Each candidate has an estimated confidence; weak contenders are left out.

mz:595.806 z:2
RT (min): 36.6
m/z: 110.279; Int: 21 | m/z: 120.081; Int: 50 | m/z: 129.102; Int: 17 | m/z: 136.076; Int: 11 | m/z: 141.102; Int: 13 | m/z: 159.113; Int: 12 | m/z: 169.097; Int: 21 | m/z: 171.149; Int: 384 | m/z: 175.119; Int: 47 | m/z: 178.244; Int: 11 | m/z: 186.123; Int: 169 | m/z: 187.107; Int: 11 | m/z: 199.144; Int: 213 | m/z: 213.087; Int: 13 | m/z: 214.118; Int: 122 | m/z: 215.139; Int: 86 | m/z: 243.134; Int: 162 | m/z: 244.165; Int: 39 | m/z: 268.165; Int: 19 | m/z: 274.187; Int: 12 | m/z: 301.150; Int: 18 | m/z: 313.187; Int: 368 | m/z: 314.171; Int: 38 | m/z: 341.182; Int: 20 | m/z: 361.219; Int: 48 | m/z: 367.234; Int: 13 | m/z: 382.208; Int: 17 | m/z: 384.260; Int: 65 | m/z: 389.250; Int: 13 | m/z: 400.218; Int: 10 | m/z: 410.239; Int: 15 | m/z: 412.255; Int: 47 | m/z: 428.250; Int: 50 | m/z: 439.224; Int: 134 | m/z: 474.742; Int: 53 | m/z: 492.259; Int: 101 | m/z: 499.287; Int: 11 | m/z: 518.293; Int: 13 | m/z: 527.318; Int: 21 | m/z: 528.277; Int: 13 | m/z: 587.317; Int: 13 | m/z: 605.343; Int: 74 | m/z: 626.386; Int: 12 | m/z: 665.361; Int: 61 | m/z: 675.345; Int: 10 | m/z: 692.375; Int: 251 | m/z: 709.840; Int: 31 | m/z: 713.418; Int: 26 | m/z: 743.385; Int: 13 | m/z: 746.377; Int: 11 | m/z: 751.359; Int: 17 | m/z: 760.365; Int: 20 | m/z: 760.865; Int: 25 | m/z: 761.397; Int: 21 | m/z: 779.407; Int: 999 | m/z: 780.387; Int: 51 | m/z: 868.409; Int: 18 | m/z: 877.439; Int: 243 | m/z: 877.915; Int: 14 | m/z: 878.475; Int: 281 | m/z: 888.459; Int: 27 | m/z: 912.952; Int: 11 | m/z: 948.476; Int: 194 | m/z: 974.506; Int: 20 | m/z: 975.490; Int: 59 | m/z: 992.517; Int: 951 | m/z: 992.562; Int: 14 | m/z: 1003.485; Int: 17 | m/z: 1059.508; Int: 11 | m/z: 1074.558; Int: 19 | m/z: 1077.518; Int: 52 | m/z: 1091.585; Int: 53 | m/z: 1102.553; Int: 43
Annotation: y7 = 877.439, y8 = 948.476, b2 = 243.134, y7^2 = 439.224, a2 = 215.139, y5 = 665.361, y8^2 = 474.742, y9 = 1077.518, y6 = 780.387, immonium F = 120.081, y1 = 175.119, b3 = 314.171, y3 = 389.250, y4 = 518.293, y9-H2O = 1059.508
Candidate: IEAPDFETLR
Est. probability: 99%
PTMs: none; Chemical formula: C53H83N13O18; Calculated monoisotopic mass: 1189.5979 Da; Backbone bonds with an ion: 8 of 9; Protein: MAGUK p55 subfamily member 2 (MPP2, Q14168); Protein positions: 492-501; Cleavage: one end was not made by the enzyme; Order not shown by the fragments: T8-L9

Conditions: The sample originates from Homo sapiens. Sample conditions: material: post mortem brain cortex. Proteins were digested with trypsin. Acquired on Orbitrap Fusion Lumos with HCD.